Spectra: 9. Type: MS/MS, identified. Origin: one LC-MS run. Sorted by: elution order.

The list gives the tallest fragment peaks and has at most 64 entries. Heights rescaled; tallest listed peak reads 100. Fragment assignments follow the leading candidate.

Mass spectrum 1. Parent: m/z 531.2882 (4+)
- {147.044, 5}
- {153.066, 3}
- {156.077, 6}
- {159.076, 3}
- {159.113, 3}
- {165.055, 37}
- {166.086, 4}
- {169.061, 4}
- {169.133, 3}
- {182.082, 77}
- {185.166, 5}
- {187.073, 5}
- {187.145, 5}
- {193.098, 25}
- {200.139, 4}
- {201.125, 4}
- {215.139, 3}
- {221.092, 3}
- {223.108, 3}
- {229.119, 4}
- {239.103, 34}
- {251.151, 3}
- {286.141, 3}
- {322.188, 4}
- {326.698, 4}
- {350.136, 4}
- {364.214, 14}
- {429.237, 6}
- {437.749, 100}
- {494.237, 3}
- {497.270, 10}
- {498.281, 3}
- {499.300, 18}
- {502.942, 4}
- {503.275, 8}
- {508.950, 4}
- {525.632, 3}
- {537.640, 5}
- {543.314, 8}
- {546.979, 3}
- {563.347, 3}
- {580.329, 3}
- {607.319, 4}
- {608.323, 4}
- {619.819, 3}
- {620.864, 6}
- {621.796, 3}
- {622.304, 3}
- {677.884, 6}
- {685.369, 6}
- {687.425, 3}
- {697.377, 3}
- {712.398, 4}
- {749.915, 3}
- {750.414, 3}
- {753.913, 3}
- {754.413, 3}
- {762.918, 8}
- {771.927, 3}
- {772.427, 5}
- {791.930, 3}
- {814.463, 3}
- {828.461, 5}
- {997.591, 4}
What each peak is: y1 +Y (182.082), y2 +G (239.103), b9 (997.591), b9++ (499.300), b10++ +K (563.347), b11++ +D (620.864), b12++ +N (677.884), b14++ +ST (771.927), b15++ +I (828.461), y2-H2O (221.092), y3-H2O (350.136), b13-H2O++ (712.398), b14-H2O++ (762.918), int VEG (286.141), int VTID (429.237), b14++ isotope (772.427)
Best match: GRAKRVTIDKDNSTIVEGY
Estimated confidence: 0.90
Could also be: none found
Molecular formula: C90H152N28O31
Error: +2.8 ppm
Share of listed intensity explained: 35%
Bond coverage: 8 of 18
Protein: Chaperonin GroEL (groEL, A0A0K2G9S5)

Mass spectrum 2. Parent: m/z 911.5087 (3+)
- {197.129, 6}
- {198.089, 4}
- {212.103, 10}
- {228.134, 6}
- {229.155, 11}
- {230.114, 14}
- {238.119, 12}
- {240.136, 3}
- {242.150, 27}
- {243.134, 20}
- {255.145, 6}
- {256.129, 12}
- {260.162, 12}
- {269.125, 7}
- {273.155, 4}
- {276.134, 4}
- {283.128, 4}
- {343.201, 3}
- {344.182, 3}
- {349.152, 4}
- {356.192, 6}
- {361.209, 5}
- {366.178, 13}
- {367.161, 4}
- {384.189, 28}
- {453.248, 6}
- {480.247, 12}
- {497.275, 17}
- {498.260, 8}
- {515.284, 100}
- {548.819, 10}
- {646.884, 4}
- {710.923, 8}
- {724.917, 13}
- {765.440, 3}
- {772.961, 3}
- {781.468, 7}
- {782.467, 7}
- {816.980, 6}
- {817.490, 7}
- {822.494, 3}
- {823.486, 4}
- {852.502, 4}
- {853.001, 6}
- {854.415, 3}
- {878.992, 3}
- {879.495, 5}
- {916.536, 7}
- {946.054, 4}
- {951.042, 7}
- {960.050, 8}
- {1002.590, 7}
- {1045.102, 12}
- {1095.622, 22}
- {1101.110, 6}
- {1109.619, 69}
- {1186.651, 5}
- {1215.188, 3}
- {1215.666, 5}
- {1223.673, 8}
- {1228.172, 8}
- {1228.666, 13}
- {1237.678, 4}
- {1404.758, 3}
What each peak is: y2 +QL (260.162), y3 +T (361.209), y5 +PG (515.284), b7 (782.467), b10++ +KGE (548.819), b12++ +PV (646.884), b14++ +GV (724.917), b15++ +I (781.468), b16++ +A (816.980), b17++ +A (852.502), b18++ +Q (916.536), b19++ +S (960.050), b21++ +IG (1045.102), b22++ +E (1109.619), b24++ +PG (1186.651), y2-H2O (242.150), y2-NH3 (243.134), y3-H2O (343.201), y3-NH3 (344.182), y5-H2O (497.275), y5-NH3 (498.260), y24-H2O++ (1215.666), b7-NH3 (765.440), b15-NH3++ (772.961), b19-H2O++ (951.042), b22-NH3++ (1101.110), b25-H2O++ (1228.172), b25-NH3++ (1228.666), int PV (197.129), int TQ-H2O (212.103), int TQ (230.114), int PGT-H2O (238.119), int PGT (256.129), int PGTQ (384.189), b17++ isotope (853.001)
Best match: ARGRLVEKGEPVGVIAAQSIGEPGTQL
Estimated confidence: 0.99
Could also be: none found
Molecular formula: C118H202N36O38
Error: +2.3 ppm
Share of listed intensity explained: 73%
Bond coverage: 13 of 26
Protein: DNA-directed RNA polymerase subunit beta' (rpoC, A0A0K2G9J9)

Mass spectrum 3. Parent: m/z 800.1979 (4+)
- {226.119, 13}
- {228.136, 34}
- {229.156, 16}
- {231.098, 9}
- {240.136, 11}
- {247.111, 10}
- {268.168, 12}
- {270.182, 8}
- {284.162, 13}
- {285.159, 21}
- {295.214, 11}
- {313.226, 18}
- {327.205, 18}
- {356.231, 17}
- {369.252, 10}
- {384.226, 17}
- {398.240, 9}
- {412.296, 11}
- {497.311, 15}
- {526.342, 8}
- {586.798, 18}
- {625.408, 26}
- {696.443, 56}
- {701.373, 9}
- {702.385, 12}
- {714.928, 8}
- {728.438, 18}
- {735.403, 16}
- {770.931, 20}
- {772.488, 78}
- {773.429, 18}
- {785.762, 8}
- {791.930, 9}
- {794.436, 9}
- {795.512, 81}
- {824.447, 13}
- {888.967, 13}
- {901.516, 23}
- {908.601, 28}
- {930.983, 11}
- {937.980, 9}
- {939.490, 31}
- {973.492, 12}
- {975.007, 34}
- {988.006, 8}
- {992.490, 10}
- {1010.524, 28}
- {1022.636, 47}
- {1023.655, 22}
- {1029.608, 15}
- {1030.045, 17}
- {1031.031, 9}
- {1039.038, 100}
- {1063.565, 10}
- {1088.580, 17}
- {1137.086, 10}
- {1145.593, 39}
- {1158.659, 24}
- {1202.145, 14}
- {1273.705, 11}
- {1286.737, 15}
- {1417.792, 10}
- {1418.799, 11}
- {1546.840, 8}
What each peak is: y6 (702.385), y7 +A (773.429), y8 +K (901.516), y9 +K (1029.608), y10 +E (1158.659), y11 +K (1286.737), y12 +M (1417.792), y13 +E (1546.840), y14++ +T (824.447), y15++ +E (888.967), y16++ +T (939.490), y17++ +A (975.007), y18++ +A (1010.524), y19++ +G (1039.038), y20++ +V (1088.580), y21++ +N (1145.593), y22++ +I (1202.145), b3 +AKI (313.226), b4 +V (412.296), b6 +GG (526.342), b7 +V (625.408), b8 +A (696.443), b9 +V (795.512), b10 +I (908.601), b11 +N (1022.636), y16-NH3++ (930.983), y19-H2O++ (1030.045), y21-NH3++ (1137.086), b3-H2O (295.214), int IN (228.136), int TE (231.098), int IVG (270.182), int GGVA (285.159), int VIN (327.205), int INVG (384.226), int AVIN (398.240), y12 isotope (1418.799)
Best match: AKIVGGVAVINVGAATETEMKEKKARVEDAL
Estimated confidence: 0.99
Could also be: none found
Molecular formula: C138H241N39O45S
Error: +4.2 ppm
Share of listed intensity explained: 68%
Bond coverage: 22 of 30
Protein: Chaperonin GroEL (groEL, A0A0K2G9S5)

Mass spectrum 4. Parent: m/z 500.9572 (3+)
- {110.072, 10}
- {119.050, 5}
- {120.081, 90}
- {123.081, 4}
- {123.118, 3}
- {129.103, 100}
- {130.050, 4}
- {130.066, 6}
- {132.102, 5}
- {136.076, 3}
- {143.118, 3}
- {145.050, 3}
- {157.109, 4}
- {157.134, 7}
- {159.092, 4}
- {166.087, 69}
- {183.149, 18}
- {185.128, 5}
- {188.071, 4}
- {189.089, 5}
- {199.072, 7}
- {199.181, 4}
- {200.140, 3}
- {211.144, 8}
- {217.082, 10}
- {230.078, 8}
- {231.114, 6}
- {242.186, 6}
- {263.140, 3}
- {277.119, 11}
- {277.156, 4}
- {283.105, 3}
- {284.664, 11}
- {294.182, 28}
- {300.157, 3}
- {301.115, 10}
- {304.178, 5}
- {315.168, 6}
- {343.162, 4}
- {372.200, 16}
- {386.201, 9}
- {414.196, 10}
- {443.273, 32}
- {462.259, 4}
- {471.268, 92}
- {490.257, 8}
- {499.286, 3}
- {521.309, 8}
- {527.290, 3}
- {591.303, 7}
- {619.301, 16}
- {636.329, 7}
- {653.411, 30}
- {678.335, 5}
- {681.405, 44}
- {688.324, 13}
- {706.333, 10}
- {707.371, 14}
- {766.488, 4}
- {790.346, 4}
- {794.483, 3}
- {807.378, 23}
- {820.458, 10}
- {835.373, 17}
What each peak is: y1 +F (166.087), y2 +K (294.182), y5 +GGI (521.309), y7 +AD (707.371), y8 +I (820.458), b4 (372.200), b5 +V (471.268), b6++ +P (284.664), b7 +I (681.405), b8 +I (794.483), y2-NH3 (277.156), a5 (443.273), a7 (653.411), int IA-CO (157.134), int PI-CO (183.149), int IA (185.128), int PI (211.144), int DGG (230.078), int IK (242.186), int IAD (300.157), int ADGG (301.115), int GTGV (315.168), int DGGI (343.162), Imm-F (120.081)
Best match: RGTGVPIIADGGIKF
Estimated confidence: 0.99
Could also be: none found
Molecular formula: C68H113N19O19
Error: +2.5 ppm
Share of listed intensity explained: 60%
Bond coverage: 8 of 14
Protein: Inosine-5'-monophosphate dehydrogenase (guaB, A0A0K2G9X3)

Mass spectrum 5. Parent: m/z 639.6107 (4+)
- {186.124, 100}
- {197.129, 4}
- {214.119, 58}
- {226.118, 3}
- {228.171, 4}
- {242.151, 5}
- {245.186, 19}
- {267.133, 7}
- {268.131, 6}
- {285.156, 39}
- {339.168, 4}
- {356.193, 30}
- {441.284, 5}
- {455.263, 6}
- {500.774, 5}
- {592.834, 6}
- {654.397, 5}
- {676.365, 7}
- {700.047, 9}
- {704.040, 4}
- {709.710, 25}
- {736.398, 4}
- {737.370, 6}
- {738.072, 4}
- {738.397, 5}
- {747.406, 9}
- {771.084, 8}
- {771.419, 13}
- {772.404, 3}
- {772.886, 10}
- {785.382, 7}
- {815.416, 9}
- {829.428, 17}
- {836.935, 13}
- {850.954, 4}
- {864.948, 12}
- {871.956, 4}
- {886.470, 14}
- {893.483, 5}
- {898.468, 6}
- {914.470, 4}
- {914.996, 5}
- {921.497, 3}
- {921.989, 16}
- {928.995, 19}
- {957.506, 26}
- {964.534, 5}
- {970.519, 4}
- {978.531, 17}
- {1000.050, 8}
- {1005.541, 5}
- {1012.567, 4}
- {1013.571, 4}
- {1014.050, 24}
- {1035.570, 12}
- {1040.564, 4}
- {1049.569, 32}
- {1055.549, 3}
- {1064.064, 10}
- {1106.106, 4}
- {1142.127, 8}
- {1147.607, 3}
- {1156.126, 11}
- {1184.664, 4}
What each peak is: y2 +IL (245.186), b2 +NV (214.119), b3 +A (285.156), b4 +A (356.193), b5 +V (455.263), b7 +KA (654.397), b11 (1012.567), b20++ (1064.064), b20+++ (709.710), b21+++ +I (747.406), b22++ +A (1156.126), b22+++ (771.084), y18-NH3++ (978.531), b3-NH3 (268.131), b4-NH3 (339.168), b20-NH3++ (1055.549), b22-NH3++ (1147.607), a2 (186.124), int APG (226.118), int VK (228.171), int VAA (242.151), b22+++ isotope (771.419), b11 isotope (1013.571)
Best match: NVAAVKAPGFGDRRKAMLEDIAIL
Estimated confidence: 0.90
Could also be: none found
Molecular formula: C113H191N33O32S
Error: +3.3 ppm
Share of listed intensity explained: 52%
Bond coverage: 9 of 23
Protein: Chaperonin GroEL (groEL, A0A0K2G9S5)

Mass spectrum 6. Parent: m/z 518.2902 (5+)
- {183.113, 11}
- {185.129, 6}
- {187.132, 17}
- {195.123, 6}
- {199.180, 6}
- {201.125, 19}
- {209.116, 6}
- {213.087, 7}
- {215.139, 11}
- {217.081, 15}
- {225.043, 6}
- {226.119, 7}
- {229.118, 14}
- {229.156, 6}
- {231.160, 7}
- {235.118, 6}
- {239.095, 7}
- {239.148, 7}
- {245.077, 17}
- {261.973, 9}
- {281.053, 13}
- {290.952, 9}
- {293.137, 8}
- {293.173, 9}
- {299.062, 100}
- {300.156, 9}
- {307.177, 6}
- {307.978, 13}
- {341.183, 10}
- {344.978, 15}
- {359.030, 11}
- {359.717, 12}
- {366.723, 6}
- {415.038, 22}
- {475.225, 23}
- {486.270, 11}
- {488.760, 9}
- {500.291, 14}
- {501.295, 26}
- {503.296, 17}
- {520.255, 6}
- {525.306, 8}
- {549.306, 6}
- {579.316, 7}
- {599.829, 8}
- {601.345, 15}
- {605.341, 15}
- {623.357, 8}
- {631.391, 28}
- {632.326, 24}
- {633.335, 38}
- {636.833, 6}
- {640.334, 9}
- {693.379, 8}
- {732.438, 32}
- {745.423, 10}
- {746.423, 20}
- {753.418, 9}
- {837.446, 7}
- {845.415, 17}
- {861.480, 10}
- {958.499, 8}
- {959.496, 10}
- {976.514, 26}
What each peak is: y6 (631.391), y7 +T (732.438), y7++ (366.723), y8 +E (861.480), y9 +D (976.514), y9++ (488.760), y20+++ (753.418), b2 +IT (215.139), b4 +DR (486.270), b5 +F (633.335), b6 +L (746.423), b8 +PD (958.499), b10++ +KA (579.316), b12++ +ID (693.379), y9-NH3 (959.496), a5 (605.341), int AID (300.156), int PDK (341.183), int TDRF (520.255), int PDKAI (525.306), int PDKAID (640.334)
Best match: ITDRFLPDKAIDLIDETGSRAKL
Estimated confidence: 0.99
Could also be: none found
Molecular formula: C114H191N31O37
Error: +5.0 ppm
Share of listed intensity explained: 33%
Bond coverage: 12 of 22
Protein: Negative regulator of genetic competence ClpC/MecB (clpC, A0A0K2GD33)

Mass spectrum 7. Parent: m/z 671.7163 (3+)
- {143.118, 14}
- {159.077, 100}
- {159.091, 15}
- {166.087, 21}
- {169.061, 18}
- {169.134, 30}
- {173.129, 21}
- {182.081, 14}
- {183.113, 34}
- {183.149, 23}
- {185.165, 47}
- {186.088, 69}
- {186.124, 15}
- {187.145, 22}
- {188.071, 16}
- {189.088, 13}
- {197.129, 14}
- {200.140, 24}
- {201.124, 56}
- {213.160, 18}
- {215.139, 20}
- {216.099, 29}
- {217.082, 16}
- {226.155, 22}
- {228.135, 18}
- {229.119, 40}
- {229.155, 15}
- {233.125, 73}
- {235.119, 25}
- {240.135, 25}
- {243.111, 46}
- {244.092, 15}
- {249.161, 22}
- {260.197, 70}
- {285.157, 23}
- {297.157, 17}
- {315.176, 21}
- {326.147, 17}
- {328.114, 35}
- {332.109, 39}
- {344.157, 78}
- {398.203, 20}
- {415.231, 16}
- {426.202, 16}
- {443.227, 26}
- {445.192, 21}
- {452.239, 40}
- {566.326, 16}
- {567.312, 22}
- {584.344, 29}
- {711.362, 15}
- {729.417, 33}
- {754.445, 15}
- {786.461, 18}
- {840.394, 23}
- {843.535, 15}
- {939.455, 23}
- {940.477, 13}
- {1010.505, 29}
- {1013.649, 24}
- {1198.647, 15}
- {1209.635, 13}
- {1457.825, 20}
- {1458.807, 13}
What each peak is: y2 +KL (260.197), y7 (843.535), y13 (1457.825), y13++ (729.417), b2 +TG (159.077), b3 +G (216.099), b4 +Q (344.157), b5 +V (443.227), y5-H2O (584.344), b4-H2O (326.147), b5-NH3 (426.202), a5 (415.231), int GGQ (243.111), int GQV (285.157), int SED (332.109), int ISED (445.192)
Best match: TGGQVISEDLGIKLENVKL
Estimated confidence: 0.90
Could also be: none found
Molecular formula: C88H153N23O30
Error: +5.8 ppm
Share of listed intensity explained: 34%
Bond coverage: 7 of 18
Protein: Chaperonin GroEL (groEL, A0A0K2G9S5)

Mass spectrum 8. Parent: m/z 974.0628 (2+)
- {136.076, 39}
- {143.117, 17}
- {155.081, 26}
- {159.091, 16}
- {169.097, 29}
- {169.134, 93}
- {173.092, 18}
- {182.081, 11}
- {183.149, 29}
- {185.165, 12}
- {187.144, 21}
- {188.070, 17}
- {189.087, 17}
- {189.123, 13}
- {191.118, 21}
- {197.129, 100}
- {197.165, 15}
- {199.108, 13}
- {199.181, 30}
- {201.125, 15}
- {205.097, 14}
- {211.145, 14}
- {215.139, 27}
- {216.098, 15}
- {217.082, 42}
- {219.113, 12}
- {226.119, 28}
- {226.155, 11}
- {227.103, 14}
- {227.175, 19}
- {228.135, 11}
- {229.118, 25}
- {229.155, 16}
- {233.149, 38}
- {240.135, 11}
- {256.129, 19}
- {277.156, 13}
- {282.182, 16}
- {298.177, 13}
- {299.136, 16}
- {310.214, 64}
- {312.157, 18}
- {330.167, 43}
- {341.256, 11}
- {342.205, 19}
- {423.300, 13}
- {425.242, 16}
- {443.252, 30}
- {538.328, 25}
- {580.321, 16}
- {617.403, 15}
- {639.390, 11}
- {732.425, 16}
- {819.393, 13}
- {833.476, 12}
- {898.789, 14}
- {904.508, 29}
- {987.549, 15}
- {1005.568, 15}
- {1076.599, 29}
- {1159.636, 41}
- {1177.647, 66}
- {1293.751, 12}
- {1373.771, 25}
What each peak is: y2 +TL (233.149), b3 +KVI (341.256), b5 +YL (617.403), b6 +D (732.425), b7 +T (833.476), b8 +A (904.508), b9 +T (1005.568), b10 +A (1076.599), b11 +T (1177.647), b13 +PV (1373.771), y2-H2O (215.139), y3-H2O (330.167), y4-H2O (443.252), b2-NH3 (211.145), b9-H2O (987.549), b11-H2O (1159.636), b11-H2O++ (580.321), int TPV (298.177), int PVI (310.214), int ILD (342.205), int PVIL (423.300), int PVILD (538.328), Imm-Y (136.076)
Best match: KVIYLDTATATPVILDTL
Estimated confidence: 0.99
Could also be: none found
Molecular formula: C90H151N19O28
Error: +6.9 ppm
Share of listed intensity explained: 41%
Bond coverage: 10 of 17
Protein: DNA-directed RNA polymerase subunit beta (rpoB, A0A0K2GAJ6)

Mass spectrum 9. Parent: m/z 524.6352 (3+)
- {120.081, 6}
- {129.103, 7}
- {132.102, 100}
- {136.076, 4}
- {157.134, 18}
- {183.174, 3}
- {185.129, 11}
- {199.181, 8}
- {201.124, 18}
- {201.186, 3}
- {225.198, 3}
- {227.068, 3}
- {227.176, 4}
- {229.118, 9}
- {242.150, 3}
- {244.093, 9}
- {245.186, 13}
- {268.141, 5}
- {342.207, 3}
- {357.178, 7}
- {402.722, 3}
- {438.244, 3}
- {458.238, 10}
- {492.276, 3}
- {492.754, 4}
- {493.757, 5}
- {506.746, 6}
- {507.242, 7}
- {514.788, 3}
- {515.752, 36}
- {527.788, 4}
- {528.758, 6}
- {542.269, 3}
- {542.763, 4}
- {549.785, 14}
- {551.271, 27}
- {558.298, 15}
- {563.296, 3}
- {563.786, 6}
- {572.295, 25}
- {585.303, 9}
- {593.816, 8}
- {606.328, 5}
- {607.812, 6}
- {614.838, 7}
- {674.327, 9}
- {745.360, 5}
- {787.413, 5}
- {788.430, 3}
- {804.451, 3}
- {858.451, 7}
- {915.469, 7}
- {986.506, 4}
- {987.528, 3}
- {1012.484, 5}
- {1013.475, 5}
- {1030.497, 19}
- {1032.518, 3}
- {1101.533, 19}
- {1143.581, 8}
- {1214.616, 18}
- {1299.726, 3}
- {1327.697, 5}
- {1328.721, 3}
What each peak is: y1 +L (132.102), y2 +I (245.186), b2 +(pyro)-QR (268.141), b5 +YKD (674.327), b6 +L (787.413), b7 +Q (915.469), b7++ (458.238), b8 +D (1030.497), b8++ (515.752), b9 +I (1143.581), b9++ (572.295), b11 +IA (1327.697), y2-H2O (227.176), b4-NH3 (542.269), b8-H2O (1012.484), b8-NH3 (1013.475), b8-H2O++ (506.746), b8-NH3++ (507.242), b9-NH3++ (563.786), int IA-CO (157.134), int IA (185.129), int DL-CO (201.124), int DL (229.118), int LQ (242.150), int QD (244.093), int DLQ (357.178), int RYKD (563.296), Imm-Y (136.076)
Best match: (pyro)-QRYKDLQDIIAIL
Estimated confidence: 0.95
Could also be: none found
Molecular formula: C72H118N18O21
Error: +7.5 ppm
Share of listed intensity explained: 61%
Bond coverage: 8 of 12
Protein: ATP synthase subunit beta (atpD, A0A0K2G7Z8)

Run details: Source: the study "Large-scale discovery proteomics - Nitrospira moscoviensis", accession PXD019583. Sample species: Nitrospira moscoviensis. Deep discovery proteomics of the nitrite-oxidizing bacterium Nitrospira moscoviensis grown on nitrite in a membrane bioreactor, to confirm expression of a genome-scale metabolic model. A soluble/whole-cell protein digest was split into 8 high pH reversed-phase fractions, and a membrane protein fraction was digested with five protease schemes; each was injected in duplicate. Sample conditions: strain: M-1; genome: NZ_CP011801.1; material: cells; medium: NOB mineral salts medium with nitrite; setting: membrane bioreactor, steady state; extract: membrane protein fraction (DDM solubilised). The protein sample was treated with chymotrypsin for digestion. MS used: Q Exactive.